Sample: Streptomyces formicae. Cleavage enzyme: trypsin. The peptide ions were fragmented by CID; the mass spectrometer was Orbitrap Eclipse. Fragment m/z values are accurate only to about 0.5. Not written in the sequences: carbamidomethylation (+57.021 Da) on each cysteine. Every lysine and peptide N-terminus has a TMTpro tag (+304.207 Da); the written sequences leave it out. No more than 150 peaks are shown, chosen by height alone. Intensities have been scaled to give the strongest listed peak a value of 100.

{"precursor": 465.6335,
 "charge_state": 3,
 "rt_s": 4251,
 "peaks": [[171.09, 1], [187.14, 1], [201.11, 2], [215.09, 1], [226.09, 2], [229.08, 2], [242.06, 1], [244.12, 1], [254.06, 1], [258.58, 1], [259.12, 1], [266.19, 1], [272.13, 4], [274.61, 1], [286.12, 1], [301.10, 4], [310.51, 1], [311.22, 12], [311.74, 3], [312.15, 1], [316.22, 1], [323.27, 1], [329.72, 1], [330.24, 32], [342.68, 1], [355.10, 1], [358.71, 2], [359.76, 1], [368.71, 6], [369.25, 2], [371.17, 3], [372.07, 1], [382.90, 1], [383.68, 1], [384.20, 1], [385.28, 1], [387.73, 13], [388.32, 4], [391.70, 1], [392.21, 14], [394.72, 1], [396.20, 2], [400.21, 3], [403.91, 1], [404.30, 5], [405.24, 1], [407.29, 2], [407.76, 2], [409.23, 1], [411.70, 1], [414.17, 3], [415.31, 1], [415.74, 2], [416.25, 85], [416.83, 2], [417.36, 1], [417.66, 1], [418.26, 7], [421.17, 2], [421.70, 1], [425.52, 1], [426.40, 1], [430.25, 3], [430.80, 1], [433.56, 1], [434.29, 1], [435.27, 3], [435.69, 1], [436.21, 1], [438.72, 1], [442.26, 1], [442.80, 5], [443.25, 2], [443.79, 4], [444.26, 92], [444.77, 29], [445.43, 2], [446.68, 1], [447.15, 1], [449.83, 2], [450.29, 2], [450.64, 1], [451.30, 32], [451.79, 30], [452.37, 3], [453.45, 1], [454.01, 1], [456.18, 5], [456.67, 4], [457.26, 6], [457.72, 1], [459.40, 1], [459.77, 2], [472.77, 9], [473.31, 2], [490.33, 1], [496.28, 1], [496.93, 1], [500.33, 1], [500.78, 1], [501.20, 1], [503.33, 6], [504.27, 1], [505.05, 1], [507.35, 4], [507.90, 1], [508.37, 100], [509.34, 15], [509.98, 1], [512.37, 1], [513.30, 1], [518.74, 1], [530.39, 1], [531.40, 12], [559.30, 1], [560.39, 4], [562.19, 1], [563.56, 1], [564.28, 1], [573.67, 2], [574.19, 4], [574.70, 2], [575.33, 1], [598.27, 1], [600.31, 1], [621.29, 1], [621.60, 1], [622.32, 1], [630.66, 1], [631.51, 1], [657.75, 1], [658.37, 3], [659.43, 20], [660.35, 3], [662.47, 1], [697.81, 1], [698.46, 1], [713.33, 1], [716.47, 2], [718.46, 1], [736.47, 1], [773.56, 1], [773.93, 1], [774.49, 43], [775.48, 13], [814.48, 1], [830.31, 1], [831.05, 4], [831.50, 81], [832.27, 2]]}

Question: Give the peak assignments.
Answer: 311.22 y3++, 330.24 b4++, 368.71 y4++, 387.73 b5++, 404.30 b1+, 405.24 b1+ 13C, 418.26 y5++, 444.26 b6++, 451.30 y1+, 472.77 b7++, 503.33 b2+, 504.27 b2+ 13C, 508.37 y2+, 509.34 y2+ 13C, 560.39 b3+, 659.43 b4+, 660.35 b4+ 13C, 774.49 b5+, 775.48 b5+ 13C

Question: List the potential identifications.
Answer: VVGVDLGK (0.99)

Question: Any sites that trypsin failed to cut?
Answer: No site was missed.

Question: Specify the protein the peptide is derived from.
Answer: Dihydrolipoamide dehydrogenase (KY5_5052, A0A291QE33), residues 87 to 94.

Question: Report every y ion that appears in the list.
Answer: y1, y2, y3, y4 and y5.

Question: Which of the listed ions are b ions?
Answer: b1, b2, b3, b4, b5, b6 and b7.